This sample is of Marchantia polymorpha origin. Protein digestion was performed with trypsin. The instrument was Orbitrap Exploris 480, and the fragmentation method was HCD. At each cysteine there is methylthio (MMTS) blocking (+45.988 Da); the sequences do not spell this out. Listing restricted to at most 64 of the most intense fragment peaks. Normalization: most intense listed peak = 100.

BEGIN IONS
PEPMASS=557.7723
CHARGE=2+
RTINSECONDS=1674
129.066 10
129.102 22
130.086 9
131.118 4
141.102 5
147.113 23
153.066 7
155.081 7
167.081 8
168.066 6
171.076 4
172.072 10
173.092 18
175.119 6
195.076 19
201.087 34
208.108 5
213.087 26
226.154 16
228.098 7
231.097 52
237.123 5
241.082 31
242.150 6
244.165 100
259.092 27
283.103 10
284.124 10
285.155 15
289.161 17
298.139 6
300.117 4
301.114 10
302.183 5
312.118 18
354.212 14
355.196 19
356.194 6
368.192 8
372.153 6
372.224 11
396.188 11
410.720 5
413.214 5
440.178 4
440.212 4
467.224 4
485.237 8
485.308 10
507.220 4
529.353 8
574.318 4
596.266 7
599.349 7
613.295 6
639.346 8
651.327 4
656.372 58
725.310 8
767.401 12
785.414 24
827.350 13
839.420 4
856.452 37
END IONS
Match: EEAEGNLQPK [99%]
Modified residues: none
Monoisotopic mass: 1113.5302 Da
Explained intensity: 71%
Bonds covered: 8 of 9
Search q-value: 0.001
From protein: Aminotransferase class V domain-containing protein (AXG93_2396s1050, A0A176VD07)
Protein's organism: Marchantia polymorpha
Neutral mass: 1113.530 Da
Identified fragments: 147.113 y1+, 244.165 y2+, 372.224 y3+, 485.308 y4+, 599.349 y5+, 656.372 y6+, 785.414 y7+, 856.452 y8+, 259.092 b2+, 129.102 y1-H2O+, 130.086 y1-NH3+, 226.154 y2-H2O+, 354.212 y3-H2O+, 355.196 y3-NH3+, 639.346 y6-NH3+, 767.401 y7-H2O+, 839.420 y8-NH3+, 241.082 b2-H2O+, 312.118 b3-H2O+, 725.310 b7-H2O+, 231.097 a2+, 172.072 int. GN, 173.092 int. EA-CO, 201.087 int. EA, 242.150 int. LQ, 283.103 int. EGN-H2O, 285.155 int. GNL, 301.114 int. EGN, 356.194 int. NLQ, 372.153 int. AEGN, 413.214 int. GNLQ